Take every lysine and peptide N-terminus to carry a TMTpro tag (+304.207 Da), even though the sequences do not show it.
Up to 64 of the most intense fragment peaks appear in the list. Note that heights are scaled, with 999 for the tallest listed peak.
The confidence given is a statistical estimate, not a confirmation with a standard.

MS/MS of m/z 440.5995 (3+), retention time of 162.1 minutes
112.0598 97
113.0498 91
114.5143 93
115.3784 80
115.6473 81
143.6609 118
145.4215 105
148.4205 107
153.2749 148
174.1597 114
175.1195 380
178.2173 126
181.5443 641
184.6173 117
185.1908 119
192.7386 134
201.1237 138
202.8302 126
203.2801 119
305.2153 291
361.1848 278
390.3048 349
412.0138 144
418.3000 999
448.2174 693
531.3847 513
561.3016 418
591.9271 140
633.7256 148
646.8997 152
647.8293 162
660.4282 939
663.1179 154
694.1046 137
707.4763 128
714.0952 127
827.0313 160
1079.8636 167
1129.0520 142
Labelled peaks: {"175.1195": "y1", "201.1237": "int(LS)", "305.2153": "tag ion", "361.1848": "y3", "390.3048": "a1", "418.3000": "b1", "448.2174": "y4", "531.3847": "b2", "561.3016": "y5", "660.4282": "b3"}
Proposed sequence: LLEVLSGER (0.50); or LLEVISGER (0.50)
I/L variants: identical fragment masses.

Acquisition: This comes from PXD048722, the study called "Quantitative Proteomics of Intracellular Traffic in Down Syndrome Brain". Taxon: Mus musculus. Recorded for this sample: strain: Ts65Dn x B6C3F1 offspring; material: cerebral cortex synaptic fraction; extract: Triton-insoluble synaptic fraction. Peptides were produced with trypsin as the protease. Mass spectrometer: Orbitrap Fusion.